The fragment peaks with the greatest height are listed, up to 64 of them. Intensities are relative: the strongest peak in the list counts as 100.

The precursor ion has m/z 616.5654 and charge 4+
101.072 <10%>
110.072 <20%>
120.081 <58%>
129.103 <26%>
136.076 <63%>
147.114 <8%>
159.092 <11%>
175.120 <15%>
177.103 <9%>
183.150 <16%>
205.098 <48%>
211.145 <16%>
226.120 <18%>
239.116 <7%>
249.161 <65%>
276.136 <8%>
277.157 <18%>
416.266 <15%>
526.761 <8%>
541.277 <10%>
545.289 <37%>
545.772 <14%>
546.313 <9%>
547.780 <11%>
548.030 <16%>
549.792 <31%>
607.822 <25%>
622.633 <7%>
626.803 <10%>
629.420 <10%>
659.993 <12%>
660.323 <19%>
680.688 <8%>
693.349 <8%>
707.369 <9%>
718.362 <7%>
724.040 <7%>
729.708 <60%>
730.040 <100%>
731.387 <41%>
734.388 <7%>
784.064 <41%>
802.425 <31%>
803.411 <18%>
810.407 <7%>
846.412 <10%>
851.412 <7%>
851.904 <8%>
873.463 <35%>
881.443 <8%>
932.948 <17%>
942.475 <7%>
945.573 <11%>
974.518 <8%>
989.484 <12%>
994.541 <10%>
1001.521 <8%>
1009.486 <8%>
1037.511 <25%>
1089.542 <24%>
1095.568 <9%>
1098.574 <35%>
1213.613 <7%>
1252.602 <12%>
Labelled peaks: 147.114: y1, 803.411: y6, 1037.511: y8, 851.412: y14²⁺, 932.948: y15²⁺, 989.484: y16²⁺, 659.993: y16³⁺, 730.040: y18³⁺, 547.780: y18⁴⁺, 205.098: b2, 276.136: b3, 129.103: y1-H2O, 177.103: a2, 226.120: internal GAP, 101.072: immonium Q, 110.072: immonium H, 120.081: immonium F, 136.076: immonium Y, 548.030: y18⁴⁺ isotope, 660.323: y16³⁺ isotope
Call: FGAPLLYDAHNQVPHYQYTTK
Match confidence: 0.90
Alternatives: none close
Chemical formula: C115H163N29O32
Monoisotopic mass: 2462.2019 Da
Precursor mass error: +12.4 ppm
Share of listed intensity explained: 40%
Backbone bonds with an ion: 8 of 20
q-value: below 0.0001
From protein: Glycoside hydrolase superfamily (DEACI_0510, A0A8S0XAI4)
Residues: 306-326
Organism: Acididesulfobacillus acetoxydans
Residues whose order the peaks leave open: F1-G2, P4-L5, D8-V13, P14-H15, Y16-T20

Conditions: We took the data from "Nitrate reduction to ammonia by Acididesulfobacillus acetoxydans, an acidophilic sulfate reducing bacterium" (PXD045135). The sample was prepared from Acididesulfobacillus acetoxydans. Recorded for this sample: strain: DSM 29876; material: cells; medium: anoxic basal medium with glycerol and yeast extract; time: mid-exponential phase; treatment: nitrate as electron acceptor (20 mM nitrate). Peptides were produced with trypsin as the protease. MS2 spectra: HCD, acquired on Orbitrap Exploris 480.